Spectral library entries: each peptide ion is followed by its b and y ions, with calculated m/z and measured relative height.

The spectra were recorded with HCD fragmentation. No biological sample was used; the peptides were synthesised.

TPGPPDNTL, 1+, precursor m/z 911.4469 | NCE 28
199.108/0.05 b2
256.129/0.04 b3
353.182/0.11 b4
559.272/0.19 y5
565.262/0.16 b6
656.325/1.00 y6
679.305/0.12 b7
713.346/0.92 y7
780.352/0.14 b8
810.399/0.47 y8

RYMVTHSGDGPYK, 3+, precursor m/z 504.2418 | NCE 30
147.113/0.61 y1
310.176/0.09 y2
326.168/0.06 b5²⁺
394.697/0.33 b6²⁺
407.229/0.08 y3
430.698/0.27 y8²⁺
438.213/0.15 b7²⁺
451.212/0.17 b3
464.250/0.42 y4
481.222/0.07 y9²⁺
524.237/0.54 b9²⁺
550.281/0.29 b4
552.748/1.00 b10²⁺
579.277/0.07 y5
601.275/0.26 b11²⁺
636.299/0.24 y6
651.328/0.71 b5
682.806/0.18 b12²⁺
723.331/0.75 y7
788.387/0.09 b6
860.390/0.20 y8
1104.489/0.07 b10

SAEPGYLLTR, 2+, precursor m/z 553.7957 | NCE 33
159.076/0.42 b2
175.119/0.05 y1
276.167/0.07 y2
288.119/0.08 b3
333.203/0.01 y5²⁺
361.713/0.01 y6²⁺
389.251/0.16 y3
410.240/0.52 y7²⁺
442.193/0.01 b5
502.335/0.20 y4
605.257/0.01 b6
665.398/0.11 y5
718.341/0.01 b7
722.420/0.27 y6
819.472/1.00 y7
948.515/0.06 y8